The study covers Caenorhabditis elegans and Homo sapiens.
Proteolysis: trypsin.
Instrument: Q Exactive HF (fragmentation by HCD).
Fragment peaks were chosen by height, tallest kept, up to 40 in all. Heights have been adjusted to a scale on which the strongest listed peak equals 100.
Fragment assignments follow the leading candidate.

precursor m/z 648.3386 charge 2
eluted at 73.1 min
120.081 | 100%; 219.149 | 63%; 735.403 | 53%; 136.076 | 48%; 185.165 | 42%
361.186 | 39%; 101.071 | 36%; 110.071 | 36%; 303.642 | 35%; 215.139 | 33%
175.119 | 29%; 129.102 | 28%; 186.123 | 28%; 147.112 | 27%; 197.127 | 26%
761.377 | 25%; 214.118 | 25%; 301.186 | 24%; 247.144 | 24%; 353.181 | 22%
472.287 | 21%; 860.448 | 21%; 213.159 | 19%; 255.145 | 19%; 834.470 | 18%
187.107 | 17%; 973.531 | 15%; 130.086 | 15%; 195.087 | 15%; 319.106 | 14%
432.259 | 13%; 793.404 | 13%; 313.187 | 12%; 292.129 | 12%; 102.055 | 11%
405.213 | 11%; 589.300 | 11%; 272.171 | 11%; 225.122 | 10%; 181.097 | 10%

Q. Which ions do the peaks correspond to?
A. 101.071 = a1; 110.071 = immonium H; 175.119 = y1; 255.145 = y2-NH3; 272.171 = y2; 472.287 = y4; 761.377 = y7; 860.448 = y8; 973.531 = y9

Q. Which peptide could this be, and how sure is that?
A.
#1 QGHLVSSDLSPR 99%